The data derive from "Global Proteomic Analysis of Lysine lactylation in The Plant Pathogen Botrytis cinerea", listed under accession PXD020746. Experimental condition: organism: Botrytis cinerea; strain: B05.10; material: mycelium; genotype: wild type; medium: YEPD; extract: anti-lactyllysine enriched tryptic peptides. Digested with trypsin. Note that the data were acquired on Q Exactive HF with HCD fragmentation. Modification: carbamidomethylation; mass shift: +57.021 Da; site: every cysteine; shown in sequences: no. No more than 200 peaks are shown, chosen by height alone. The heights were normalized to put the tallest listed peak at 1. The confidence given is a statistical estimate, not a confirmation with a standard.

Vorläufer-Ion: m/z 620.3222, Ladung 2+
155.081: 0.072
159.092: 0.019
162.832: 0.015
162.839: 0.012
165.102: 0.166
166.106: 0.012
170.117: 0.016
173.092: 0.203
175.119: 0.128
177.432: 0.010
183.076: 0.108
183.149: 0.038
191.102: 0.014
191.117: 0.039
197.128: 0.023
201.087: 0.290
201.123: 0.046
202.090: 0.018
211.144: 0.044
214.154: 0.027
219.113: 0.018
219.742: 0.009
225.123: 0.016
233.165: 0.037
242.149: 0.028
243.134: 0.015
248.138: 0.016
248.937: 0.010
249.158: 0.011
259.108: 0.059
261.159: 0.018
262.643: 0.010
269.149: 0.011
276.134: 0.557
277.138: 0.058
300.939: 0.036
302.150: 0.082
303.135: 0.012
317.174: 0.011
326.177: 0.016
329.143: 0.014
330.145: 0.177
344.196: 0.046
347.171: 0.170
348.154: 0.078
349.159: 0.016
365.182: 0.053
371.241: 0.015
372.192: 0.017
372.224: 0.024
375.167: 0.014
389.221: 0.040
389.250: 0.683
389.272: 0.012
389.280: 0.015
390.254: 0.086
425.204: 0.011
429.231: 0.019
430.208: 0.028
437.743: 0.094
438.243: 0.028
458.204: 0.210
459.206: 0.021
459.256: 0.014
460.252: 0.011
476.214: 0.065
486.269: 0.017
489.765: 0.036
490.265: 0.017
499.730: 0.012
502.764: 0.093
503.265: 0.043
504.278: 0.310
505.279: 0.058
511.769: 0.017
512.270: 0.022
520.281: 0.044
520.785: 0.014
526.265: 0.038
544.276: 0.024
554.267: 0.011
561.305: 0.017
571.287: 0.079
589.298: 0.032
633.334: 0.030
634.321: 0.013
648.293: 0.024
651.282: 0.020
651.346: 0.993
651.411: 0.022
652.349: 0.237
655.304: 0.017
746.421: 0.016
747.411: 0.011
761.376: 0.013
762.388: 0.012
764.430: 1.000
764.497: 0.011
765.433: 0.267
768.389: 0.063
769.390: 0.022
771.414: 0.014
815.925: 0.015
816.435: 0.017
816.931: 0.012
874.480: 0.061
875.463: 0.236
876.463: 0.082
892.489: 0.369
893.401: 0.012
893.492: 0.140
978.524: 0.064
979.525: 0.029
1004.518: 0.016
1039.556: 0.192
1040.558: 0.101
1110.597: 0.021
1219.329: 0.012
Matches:
* EAFQLFDK[hydroxyisobutyryl]R 90%
Modified residues: hydroxyisobutyrylation on K8
Theoretical neutral mass: 1238.6295 Da
Mass error: +0.2 ppm
Explained intensity: 82%
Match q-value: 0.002
Observed mass: 1238.630 Da
Stretches of unproven order: none
Peak labels: {"764.430": "y5", "651.346": "y4", "389.250": "y2", "276.134": "internal FQ", "892.489": "y6", "504.278": "y3", "201.087": "b2", "765.433": "y5 iso1", "652.349": "y4 iso1", "875.463": "y6-NH3", "458.204": "b4-H2O", "173.092": "a2", "1039.556": "y7", "330.145": "b3-H2O", "347.171": "internal AFQ", "893.492": "y6 iso1", "175.119": "y1", "183.076": "b2-H2O", "1040.558": "y7 iso1", "437.743": "y6-H2O++", "390.254": "y2 iso1", "876.463": "y6-NH3 iso1", "571.287": "b5-H2O", "348.154": "b3", "476.214": "b4", "874.480": "y6-H2O", "277.138": "internal FQ iso1", "505.279": "y3 iso1", "520.281": "y7++", "389.221": "internal FQL", "191.117": "internal AF-CO", "233.165": "internal LF-CO", "589.298": "b5", "633.334": "y4-H2O", "242.149": "internal QL", "438.243": "y6-H2O++ iso1", "214.154": "internal QL-CO", "372.224": "y2-NH3", "512.270": "y7-NH3++ iso1", "459.206": "b4-H2O iso1", "1110.597": "y8", "261.159": "internal LF", "202.090": "b2 iso1", "219.113": "internal AF", "511.769": "y7-NH3++", "486.269": "y3-H2O", "561.305": "a5", "349.159": "b3 iso1", "746.421": "y5-H2O", "248.138": "internal FQ-CO", "326.177": "y4++", "371.241": "y2-H2O", "520.785": "y7++ iso1", "634.321": "y4-NH3", "460.252": "internal AFQL", "317.174": "y4-H2O++"}